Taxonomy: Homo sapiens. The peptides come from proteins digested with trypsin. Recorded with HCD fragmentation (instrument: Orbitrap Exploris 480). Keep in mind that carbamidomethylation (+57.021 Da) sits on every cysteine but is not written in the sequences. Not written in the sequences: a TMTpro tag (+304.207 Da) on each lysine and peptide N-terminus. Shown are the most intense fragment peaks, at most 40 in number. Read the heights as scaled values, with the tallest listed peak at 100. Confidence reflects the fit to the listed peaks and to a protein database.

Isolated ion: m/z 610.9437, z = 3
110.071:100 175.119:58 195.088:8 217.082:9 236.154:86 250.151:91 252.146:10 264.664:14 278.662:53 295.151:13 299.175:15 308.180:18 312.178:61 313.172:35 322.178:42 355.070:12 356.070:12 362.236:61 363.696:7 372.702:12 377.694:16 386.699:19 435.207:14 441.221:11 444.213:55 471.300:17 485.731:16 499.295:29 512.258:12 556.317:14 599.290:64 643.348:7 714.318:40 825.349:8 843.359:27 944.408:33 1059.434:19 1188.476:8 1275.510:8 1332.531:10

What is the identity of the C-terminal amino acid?
R = arginine.

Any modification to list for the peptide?
No.

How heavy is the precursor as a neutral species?
It is 1829.809 Da, since (m/z − 1.00728) × 3 gives that value.

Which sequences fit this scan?
GHGSEDTEDSAEHR
Certainty: secure, 99%
Lower-ranked matches: none found

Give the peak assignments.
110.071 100 H immonium
175.119 58 y1
195.088 8 internal HG
217.082 9 internal SE
236.154 86 unknown
250.151 91 b2^2+
252.146 10 unknown
264.664 14 unknown
278.662 53 b3^2+
295.151 13 y2-NH3
299.175 15 unknown
308.180 18 unknown
312.178 61 y2
313.172 35 b4-H2O^2+
322.178 42 b4^2+
355.070 12 unknown
356.070 12 unknown
362.236 61 b1
363.696 7 unknown
372.702 12 unknown
377.694 16 b5-H2O^2+
386.699 19 b5^2+
435.207 14 b6-H2O^2+
441.221 11 y3
444.213 55 b6^2+
471.300 17 a2
485.731 16 b7-H2O^2+
499.295 29 b2
512.258 12 y4
556.317 14 b3
599.290 64 y5
643.348 7 b4
714.318 40 y6
825.349 8 y7-H2O
843.359 27 y7
944.408 33 y8
1059.434 19 y9
1188.476 8 y10
1275.510 8 y11
1332.531 10 y12

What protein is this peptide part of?
Sarcoplasmic reticulum histidine-rich calcium-binding protein (HRC, P23327), residues 136 to 149.

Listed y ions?
y1, y2, y3, y4, y5, y6, y7, y8, y9, y10, y11 and y12.

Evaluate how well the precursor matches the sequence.
The m/z calculates to 610.9440, so the error is -0.4 ppm.

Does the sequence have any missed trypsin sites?
Zero missed sites.